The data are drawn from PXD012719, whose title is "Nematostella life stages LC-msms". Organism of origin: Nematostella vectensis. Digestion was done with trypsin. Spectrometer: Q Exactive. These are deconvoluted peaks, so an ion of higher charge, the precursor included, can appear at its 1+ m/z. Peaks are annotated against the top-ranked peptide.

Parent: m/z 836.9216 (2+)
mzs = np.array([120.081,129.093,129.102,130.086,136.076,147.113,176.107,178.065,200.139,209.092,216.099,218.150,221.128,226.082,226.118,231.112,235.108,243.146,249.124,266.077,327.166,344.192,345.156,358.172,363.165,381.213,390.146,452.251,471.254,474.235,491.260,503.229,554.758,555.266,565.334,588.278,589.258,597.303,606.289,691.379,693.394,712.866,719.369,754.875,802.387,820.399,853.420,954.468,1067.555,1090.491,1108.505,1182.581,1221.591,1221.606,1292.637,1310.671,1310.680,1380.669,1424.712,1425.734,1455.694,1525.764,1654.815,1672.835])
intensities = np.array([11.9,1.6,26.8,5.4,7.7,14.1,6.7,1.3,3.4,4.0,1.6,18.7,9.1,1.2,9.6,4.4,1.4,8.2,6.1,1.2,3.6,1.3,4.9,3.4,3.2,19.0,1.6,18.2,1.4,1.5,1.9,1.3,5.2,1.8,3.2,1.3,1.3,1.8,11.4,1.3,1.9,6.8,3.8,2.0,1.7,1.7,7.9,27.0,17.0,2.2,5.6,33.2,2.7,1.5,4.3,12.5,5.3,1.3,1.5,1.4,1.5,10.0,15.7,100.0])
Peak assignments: y1 (147.113); y2 (218.150); y3 (381.213); y4 (452.251); y5 (565.334); y6 (693.394); y7 (853.420); y8 (954.468); y9 (1067.555); y10 (1182.581); y11 (1310.680); y12 (1424.712); y12^2 (712.866); y13 (1525.764); b2 (249.124); b3 (363.165); b4 (491.260); b5 (606.289); b6 (719.369); b9 (1108.505); b9^2 (554.758); b10 (1221.591); b11 (1292.637); b12 (1455.694); y1-H2O (129.102); y1-NH3 (130.086); y2-H2O (200.139); b2-H2O (231.112); b3-H2O (345.156); b4-NH3 (474.235); b5-H2O (588.278); b5-NH3 (589.258); b9-H2O (1090.491); a2 (221.128); a6 (691.379); parent (1672.835); int TN (216.099); int AY (235.108); int NK (243.146); int TNK (344.192); int NKD (358.172); int TC(cam)Q (390.146); int NKDI (471.254); int ITC(cam)Q (503.229); F immonium (120.081); Y immonium (136.076)
Ranked matches:
1) FTNKDITC(cam)QIAYAK	99%
PTMs: carbamidomethylation on C8; Calculated monoisotopic mass: 1671.8290 Da; Error: -0.2 ppm; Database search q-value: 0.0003; Protein: Large ribosomal subunit protein uL18 (NEMVEDRAFT_v1g236834, A7S1I9); Position in protein: 55-68; Protein's organism: Nematostella vectensis; Measured neutral mass: 1671.829 Da; Order not fixed by the main ion series: none